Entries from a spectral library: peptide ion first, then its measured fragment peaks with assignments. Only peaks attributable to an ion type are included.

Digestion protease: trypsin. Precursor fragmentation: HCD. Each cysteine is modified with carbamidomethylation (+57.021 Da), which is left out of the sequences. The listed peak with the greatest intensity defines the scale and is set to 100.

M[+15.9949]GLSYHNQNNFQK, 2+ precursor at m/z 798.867
120.080,13 (immonium F)
129.102,100 (y1-H2O)
130.085,13 (y1-NH3)
147.112,33 (y1)
205.064,36 (b2)
254.148,12 (b3-CH4SO)
257.159,12 (y2-H2O)
258.145,28 (y2-NH3)
275.168,16 (y2)
290.149,6 (a3)
318.148,33 (b3)
405.176,5 (b4)
422.233,13 (y3)
515.241,13 (y8^2+)
536.277,5 (y4)
588.244,17 (b10^2+)
596.774,7 (y9^2+)
640.288,14 (y10^2+)
650.325,12 (y5)
661.779,11 (b11^2+)
696.829,5 (y11^2+)
716.344,5 (y12-H2O^2+)
725.335,5 (y12^2+)
755.337,5 (b7-CH4SO)
778.375,14 (y6)
789.861,31 (prec-H2O^2+)
790.356,36 (prec-NH3^2+)
875.396,5 (y7-NH3)
892.429,36 (y7)
997.438,6 (b9-CH4SO)
1012.450,6 (y8-NH3)
1029.488,43 (y8)
1175.484,16 (b10)
1192.541,22 (y9)
1262.532,12 (y10-NH3)
1279.576,35 (y10)
1322.543,12 (b11)
1450.607,6 (b12)
Confidence in the match: 99%

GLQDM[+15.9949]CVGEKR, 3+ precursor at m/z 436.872
133.042,2 (immonium C(cam))
143.118,100 (a2)
171.113,16 (b2)
175.118,22 (y1)
244.092,2 (int. QD)
245.140,3 (y4^2+)
263.070,2 (int. DM[+15.9949])
294.675,2 (y5^2+)
303.213,21 (y2)
374.690,9 (y6^2+)
391.126,2 (int. QDM[+15.9949])
416.209,7 (y7-CH4SO^2+)
432.257,2 (y3)
448.209,13 (y7^2+)
473.723,11 (y8-CH4SO^2+)
489.277,40 (y4)
497.215,2 (y8-NH3^2+)
505.720,14 (y8^2+)
537.756,5 (y9-CH4SO^2+)
560.747,29 (y9-H2O^2+)
561.240,35 (b5)
569.751,13 (y9^2+)
588.345,15 (y5)
748.374,15 (y6)
895.402,2 (y7)
Confidence in the match: 99%